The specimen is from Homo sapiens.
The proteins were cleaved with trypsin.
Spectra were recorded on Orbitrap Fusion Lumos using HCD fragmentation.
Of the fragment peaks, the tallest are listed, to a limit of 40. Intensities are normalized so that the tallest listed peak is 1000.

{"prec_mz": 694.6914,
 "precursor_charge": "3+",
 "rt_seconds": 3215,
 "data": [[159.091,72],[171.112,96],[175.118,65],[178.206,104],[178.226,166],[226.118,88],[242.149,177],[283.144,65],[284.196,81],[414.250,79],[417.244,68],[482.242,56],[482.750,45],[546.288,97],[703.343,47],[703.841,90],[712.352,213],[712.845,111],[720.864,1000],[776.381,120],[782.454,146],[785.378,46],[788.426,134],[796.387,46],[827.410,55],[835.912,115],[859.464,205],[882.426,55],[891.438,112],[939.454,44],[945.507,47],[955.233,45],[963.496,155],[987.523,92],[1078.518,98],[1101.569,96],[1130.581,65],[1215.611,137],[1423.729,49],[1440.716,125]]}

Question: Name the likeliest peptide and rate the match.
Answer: GLLQTEPQNNQAK[GG]ELER [99%]

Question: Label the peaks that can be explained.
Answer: [(171.11, "b(2)"), (175.12, "y(1)"), (226.12, "internal-PQ"), (242.15, "internal-LQ"), (284.20, "b(3)"), (417.24, "y(3)"), (546.29, "y(4)"), (712.35, "y(11)-NH3^2+"), (720.86, "y(11)^2+"), (776.38, "y(12)-H2O^2+"), (785.38, "y(12)^2+"), (788.43, "y(5)"), (827.41, "y(13)-NH3^2+"), (835.91, "y(13)^2+"), (859.46, "y(6)"), (891.44, "y(14)-NH3^2+"), (963.50, "b(9)-H2O"), (987.52, "y(7)"), (1078.52, "b(10)-NH3"), (1101.57, "y(8)"), (1215.61, "y(9)"), (1440.72, "y(11)")]

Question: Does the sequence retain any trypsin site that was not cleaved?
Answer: It has none.

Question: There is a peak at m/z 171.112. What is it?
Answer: m/z: 171.112 | Ion: b(2) | Description: the first 2 residues (GL), charge 1+